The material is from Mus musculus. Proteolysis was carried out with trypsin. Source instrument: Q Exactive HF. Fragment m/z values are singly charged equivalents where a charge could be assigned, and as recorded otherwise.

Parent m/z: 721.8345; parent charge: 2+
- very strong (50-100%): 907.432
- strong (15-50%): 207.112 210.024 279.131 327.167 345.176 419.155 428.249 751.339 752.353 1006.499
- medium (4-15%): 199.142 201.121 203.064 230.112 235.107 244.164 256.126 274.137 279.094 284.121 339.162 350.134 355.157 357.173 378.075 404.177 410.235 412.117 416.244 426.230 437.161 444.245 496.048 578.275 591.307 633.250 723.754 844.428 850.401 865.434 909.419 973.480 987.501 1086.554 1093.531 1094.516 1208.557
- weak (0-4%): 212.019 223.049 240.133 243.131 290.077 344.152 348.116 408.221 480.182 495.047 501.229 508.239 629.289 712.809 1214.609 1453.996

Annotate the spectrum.
244.164 y2+ +PK
428.249 y4+ +PS
591.307 y5+ +Y
751.339 y6+ +C[+57.0215]
850.401 y7+ +V
907.432 y8+ +G
1006.499 y9+ +V
1093.531 y10+ +S
1208.557 y11+ +D
235.107 b2+ +AY
350.134 b3+ +D
437.161 b4+ +S
410.235 y4-H2O+
419.155 b4-H2O+
207.112 a2+
203.064 int(DS)
279.094 int(YD)

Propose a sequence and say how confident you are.
AYDSVGVC[+57.0215]YPSPK - secure

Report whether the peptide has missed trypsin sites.
Zero.